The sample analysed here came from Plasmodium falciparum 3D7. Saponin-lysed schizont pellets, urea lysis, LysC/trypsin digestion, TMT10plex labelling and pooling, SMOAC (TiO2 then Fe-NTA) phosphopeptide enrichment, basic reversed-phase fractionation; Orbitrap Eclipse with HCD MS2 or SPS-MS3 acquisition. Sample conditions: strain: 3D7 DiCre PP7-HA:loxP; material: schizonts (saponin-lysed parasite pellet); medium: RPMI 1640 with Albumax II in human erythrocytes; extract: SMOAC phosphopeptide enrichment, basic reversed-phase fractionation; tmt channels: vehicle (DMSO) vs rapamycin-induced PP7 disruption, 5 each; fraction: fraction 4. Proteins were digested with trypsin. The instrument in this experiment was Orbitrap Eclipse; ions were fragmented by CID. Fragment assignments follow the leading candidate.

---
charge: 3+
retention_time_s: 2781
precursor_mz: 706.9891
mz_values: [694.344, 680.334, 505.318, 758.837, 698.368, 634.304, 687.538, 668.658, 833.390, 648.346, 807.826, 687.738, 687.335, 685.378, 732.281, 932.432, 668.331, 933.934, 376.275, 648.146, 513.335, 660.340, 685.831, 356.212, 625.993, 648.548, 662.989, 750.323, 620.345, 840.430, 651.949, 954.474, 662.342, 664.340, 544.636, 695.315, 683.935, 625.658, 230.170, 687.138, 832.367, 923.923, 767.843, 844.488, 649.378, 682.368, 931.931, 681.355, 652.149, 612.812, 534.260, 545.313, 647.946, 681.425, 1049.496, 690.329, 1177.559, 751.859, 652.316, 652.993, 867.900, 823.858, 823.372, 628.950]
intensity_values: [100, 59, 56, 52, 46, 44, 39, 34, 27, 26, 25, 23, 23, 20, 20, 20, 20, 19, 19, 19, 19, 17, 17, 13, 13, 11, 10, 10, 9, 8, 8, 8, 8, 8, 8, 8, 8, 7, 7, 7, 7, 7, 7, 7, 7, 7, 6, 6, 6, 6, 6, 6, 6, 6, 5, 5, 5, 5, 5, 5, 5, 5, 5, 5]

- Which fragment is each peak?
  * 376.275 = y1+ +K(+229.16)
* 505.318 = y2+ +E
* 620.345 = y3+ +D
* 840.430 = y5+ +GY
* 954.474 = y6+ +N
* 612.812 = y8++ +NR
* 694.344 = y9++ +Y
* 751.859 = y10++ +D
* 833.390 = y11++ +Y
* 732.281 = b4+
* 807.826 = b11++
* 685.831 = y9-NH3++
* 867.900 = y12-H3PO4++
* 356.212 = b2-H3PO4+
* 634.304 = b4-H3PO4+
* 534.260 = b7-H3PO4++
* 758.837 = b11-H3PO4++
* 230.170 = whole tag

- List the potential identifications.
  (+229.16)-GS(+79.97)YDYNRNGYDEK(+229.16)
Conf.: 99%
Other contenders: none

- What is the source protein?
  Uncharacterized protein (PF3D7_0505700, Q8I445), residues 751 to 763.

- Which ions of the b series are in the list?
  b4 and b11.

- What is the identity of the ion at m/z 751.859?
  The m/z 751.859 peak is y10++, meaning the last 10 residues (DYNRNGYDEK), charge 2+.

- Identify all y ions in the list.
  y1, y2, y3, y5, y6, y8, y9, y10 and y11.